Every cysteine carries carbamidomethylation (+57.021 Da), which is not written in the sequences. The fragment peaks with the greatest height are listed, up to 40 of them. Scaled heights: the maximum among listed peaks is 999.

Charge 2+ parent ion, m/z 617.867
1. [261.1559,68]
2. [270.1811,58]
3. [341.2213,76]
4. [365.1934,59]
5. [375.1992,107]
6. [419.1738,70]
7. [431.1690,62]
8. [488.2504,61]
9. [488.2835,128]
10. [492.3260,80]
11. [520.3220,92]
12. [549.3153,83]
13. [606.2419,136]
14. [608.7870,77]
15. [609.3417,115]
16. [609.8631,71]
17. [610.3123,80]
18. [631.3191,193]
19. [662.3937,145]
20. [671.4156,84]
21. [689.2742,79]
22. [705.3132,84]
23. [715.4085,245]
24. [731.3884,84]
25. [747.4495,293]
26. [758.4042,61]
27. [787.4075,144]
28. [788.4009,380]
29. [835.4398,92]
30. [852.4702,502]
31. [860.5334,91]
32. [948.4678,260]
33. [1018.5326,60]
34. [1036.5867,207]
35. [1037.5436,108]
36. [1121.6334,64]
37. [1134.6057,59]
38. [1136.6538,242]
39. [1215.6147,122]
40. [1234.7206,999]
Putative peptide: VVALHNLINNK
Confidence: almost certain
Alternatives: -
Chemical formula: C55H95N17O15
Calculated monoisotopic mass: 1233.7194 Da
Explained intensity: 50%
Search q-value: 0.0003
Protein match: 26S proteasome non-ATPase regulatory subunit 7 (Psmd7, P26516)
Location: 269-279
Taxon: Mus musculus
Cleavage: one end was not made by the enzyme
Order not shown by the fragments: N6-L7, N10-K11
Assignments:
261.1559,y2
270.1811,b3
365.1934,internal LHN
375.1992,y3
488.2835,y4
492.3260,a5
520.3220,b5
715.4085,y6
747.4495,b7
835.4398,y7-NH3
852.4702,y7
860.5334,b8
1036.5867,y9
1234.7206,prec

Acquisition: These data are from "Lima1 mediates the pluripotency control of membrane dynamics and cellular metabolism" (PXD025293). The specimen is from Mus musculus. Conditions of this sample: treatment: proximity-dependent biotinylation of Lima1 interactors; extract: anti-biotin antibody enrichment of biotinylated peptides. Digestion protease: trypsin. Spectra from timsTOF Pro. Multiply charged fragments may be listed at their singly charged m/z, since the data were charge-deconvoluted.